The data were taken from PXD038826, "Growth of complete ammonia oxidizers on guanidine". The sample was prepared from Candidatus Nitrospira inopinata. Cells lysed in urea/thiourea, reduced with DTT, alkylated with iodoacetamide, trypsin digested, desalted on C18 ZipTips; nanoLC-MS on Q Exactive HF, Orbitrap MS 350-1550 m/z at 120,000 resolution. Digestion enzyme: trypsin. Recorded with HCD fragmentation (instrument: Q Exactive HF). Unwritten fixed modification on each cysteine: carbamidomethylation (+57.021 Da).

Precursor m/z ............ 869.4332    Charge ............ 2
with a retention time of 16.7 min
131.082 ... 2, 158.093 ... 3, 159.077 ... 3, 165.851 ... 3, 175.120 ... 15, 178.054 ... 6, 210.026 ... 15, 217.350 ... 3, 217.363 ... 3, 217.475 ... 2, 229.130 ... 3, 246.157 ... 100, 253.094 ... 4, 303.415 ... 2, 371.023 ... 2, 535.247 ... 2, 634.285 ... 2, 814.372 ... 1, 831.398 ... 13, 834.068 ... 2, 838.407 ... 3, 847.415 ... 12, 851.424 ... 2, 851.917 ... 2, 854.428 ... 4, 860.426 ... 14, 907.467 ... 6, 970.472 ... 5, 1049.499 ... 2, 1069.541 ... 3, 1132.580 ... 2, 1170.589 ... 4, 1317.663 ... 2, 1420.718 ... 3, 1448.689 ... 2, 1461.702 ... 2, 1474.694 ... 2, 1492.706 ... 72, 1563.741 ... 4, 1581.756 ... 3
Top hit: SATGSFTVRPQASSDAR [90%]
Molecular formula: C71H116N24O27
Precursor error: +4.4 ppm
Organism: Candidatus Nitrospira
Observed mass: 1736.852 Da
What each peak is:
175.120,y1
246.157,y2
535.247,y5
831.398,y8
159.077,b2
907.467,b9
1132.580,b11
1492.706,b15
1563.741,b16
158.093,y1-NH3
229.130,y2-NH3
814.372,y8-NH3
970.472,y9-NH3
1069.541,y10-NH3
1170.589,y11-NH3
1317.663,y12-NH3
1461.702,y14-NH3
634.285,b7-H2O
1474.694,b15-H2O
131.082,a2
860.426,p-H2O 2+